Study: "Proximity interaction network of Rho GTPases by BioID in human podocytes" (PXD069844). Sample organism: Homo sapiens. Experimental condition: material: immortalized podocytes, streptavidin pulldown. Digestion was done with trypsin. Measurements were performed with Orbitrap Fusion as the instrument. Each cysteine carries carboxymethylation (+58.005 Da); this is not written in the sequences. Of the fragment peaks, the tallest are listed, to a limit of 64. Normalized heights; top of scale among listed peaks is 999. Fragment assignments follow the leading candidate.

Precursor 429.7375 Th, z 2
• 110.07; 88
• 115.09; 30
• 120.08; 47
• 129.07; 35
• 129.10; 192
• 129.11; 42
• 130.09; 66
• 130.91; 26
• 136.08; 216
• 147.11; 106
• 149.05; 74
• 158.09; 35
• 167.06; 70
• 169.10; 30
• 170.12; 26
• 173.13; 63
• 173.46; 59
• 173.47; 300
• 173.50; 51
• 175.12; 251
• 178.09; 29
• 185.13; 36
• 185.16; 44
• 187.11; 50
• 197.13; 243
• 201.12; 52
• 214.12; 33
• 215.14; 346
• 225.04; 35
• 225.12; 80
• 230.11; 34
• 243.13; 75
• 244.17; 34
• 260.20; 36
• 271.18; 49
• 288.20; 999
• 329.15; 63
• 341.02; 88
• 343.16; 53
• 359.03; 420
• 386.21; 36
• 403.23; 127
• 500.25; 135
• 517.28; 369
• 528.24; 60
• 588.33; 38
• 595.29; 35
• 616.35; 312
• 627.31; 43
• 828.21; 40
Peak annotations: y1 at 175.12, y2 at 288.20, y3 at 403.23, y4 at 517.28, y5 at 616.35, b2 at 243.13, y1-NH3 at 158.09, y2-NH3 at 271.18, y3-NH3 at 386.21, y4-NH3 at 500.25, b2-H2O at 225.12, a2 at 215.14, VN internal at 214.12, VND internal at 329.15, NDI internal at 343.16
Putative IDs:
#1 ELVNDIR (prob. 98%)
Mass error: -0.3 ppm; Cleavages seen: 5 of 6; Taxon: Homo sapiens; Precursor neutral mass: 857.460 Da; Order not fixed by the main ion series: E1-L2